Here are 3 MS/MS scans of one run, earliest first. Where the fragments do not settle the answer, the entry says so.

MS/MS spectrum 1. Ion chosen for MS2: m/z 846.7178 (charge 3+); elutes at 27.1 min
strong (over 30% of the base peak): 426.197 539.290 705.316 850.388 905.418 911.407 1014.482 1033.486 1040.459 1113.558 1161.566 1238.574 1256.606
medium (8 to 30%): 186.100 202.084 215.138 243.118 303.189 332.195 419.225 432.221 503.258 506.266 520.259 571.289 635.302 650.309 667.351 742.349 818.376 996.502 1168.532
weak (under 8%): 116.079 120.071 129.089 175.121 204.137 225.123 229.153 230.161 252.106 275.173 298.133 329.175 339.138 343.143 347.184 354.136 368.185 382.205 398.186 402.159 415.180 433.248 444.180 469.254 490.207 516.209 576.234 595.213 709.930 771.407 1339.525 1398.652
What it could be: unassigned
Observed mass: 2537.132 Da

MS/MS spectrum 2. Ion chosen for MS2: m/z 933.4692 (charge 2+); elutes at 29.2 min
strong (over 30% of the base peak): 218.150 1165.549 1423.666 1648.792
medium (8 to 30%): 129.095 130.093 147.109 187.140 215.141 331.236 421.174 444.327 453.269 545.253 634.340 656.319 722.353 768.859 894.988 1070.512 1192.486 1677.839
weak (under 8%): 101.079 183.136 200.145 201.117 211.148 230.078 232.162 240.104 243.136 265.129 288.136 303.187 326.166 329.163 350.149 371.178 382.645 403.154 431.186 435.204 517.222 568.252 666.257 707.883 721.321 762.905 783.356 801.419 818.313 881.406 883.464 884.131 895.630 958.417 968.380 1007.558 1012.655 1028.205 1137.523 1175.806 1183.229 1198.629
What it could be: {"TLNDMRQE[+14.0157]YEQLIAK": "15%", "TLNDMR[+14.0157]QEYEQLIAK": "5%", "TLNDMRQEYE[+14.0157]QLIAK": "5%"}
Observed mass: 1864.924 Da
Annotation for the leading candidate:
215.141  b2
218.150  y2
331.236  y3
421.174  YEQ internal
444.327  y4
517.222  NDMR internal
1007.558  y8
1165.549  b9
1648.792  b13

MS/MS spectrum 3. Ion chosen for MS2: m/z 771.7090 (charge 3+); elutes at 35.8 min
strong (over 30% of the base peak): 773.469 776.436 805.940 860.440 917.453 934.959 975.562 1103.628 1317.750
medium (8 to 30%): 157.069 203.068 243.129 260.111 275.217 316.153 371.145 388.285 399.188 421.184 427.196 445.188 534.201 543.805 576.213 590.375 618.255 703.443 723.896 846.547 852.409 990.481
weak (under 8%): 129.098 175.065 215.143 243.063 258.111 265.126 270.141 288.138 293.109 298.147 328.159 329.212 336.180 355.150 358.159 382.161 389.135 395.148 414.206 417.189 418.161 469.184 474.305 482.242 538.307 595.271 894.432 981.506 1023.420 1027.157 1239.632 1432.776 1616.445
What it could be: {"SDLEMQYETLQE[+14.0157]ELMALKK": "45%", "SDLEMQYETLQEE[+14.0157]LMALKK": "45%"}
Observed mass: 2312.105 Da
Annotation for the leading candidate:
203.068  b2
298.147  b3-18
316.153  b3
388.285  y3
445.188  b4
543.805  y9-17(2+)
590.375  y5
703.443  y6
723.896  y12(2+)
860.440  y14-18(2+)
975.562  y8
990.481  y16-18(2+)
1103.628  y9
1317.750  y11

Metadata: The study profiles proteins of Acanthamoeba castellanii trophozoites to find candidates for immunodiagnosis and host infection. Soluble and surface-enriched protein fractions were separated by SDS-PAGE, and excised gel bands were analysed by LC-MS/MS. Recorded for this sample: organism: Acanthamoeba castellanii; material: trophozoite cells; method: SDS-PAGE gel bands, nanoESI LC-MS/MS. The sample was digested using trypsin.